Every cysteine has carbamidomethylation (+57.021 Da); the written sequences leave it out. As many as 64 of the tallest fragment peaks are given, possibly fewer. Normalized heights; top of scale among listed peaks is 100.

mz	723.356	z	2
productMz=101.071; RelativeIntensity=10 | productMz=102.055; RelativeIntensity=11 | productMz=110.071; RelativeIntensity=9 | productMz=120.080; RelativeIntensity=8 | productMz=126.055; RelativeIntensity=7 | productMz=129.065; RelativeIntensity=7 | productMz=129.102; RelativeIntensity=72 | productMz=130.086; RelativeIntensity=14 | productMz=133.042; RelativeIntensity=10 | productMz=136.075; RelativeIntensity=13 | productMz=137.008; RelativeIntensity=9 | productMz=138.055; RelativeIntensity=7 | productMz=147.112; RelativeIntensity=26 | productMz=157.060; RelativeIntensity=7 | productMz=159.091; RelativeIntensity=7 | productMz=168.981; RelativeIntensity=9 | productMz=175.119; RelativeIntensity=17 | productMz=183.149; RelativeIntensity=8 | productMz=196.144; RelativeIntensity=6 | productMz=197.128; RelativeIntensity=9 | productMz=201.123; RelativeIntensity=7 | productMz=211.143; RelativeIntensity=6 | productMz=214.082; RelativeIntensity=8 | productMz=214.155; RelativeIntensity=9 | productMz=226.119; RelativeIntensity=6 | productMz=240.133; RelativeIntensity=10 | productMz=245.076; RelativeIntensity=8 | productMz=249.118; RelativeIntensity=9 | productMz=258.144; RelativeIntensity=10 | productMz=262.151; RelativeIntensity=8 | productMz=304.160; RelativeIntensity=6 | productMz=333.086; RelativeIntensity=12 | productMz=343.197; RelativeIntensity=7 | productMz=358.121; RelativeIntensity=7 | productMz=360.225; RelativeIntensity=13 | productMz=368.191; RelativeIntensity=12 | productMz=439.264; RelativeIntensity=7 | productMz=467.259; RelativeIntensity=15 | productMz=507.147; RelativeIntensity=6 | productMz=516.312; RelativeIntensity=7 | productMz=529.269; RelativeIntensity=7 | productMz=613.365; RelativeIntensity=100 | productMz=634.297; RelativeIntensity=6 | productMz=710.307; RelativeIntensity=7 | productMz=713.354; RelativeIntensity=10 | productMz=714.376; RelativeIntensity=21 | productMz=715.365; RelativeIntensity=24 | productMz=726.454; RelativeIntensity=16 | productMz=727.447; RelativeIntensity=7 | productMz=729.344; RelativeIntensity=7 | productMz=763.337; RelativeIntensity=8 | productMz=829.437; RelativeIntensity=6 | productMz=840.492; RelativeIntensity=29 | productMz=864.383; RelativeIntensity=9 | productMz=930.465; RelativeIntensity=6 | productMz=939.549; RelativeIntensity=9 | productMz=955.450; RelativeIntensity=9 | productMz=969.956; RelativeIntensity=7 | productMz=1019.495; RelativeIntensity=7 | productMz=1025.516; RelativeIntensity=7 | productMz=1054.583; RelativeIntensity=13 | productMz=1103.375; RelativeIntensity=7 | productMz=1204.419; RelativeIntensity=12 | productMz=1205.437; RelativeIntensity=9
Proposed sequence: SSGCDVNLPGVNVK
Certainty: very strong, 99%
Alternatives: none in contention
PTMs: only the fixed ones; Formula: C59H100N18O22S; Monoisotopic mass: 1444.6980 Da; Protein's organism: Macaca mulatta; Observed mass: 1444.697 Da; Order not shown by the fragments: S1-C4, G10-V11, N12-V13
Identified fragments:
- y1-H2O, 129.102
- y1-NH3, 130.086
- immonium C(cam), 133.042
- y1, 147.112
- b2-H2O, 157.060
- b3-H2O, 214.082
- int GCD, 333.086
- y3-NH3, 343.197
- y3, 360.225
- int PGVN, 368.191
- int PGVNV, 467.259
- b5, 507.147
- y5, 516.312
- y6, 613.365
- y7, 726.454
- y8, 840.492
- y9, 939.549
- y10, 1054.583

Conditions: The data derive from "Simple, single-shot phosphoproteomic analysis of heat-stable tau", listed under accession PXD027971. The study covers Macaca mulatta and Rattus norvegicus. Sample details: material: dorsolateral prefrontal cortex; time: 28.6 years of age; age group: aged; extract: heat-stable fraction, total lysate (unenriched). The protease used was trypsin. The instrument in this experiment was Q Exactive.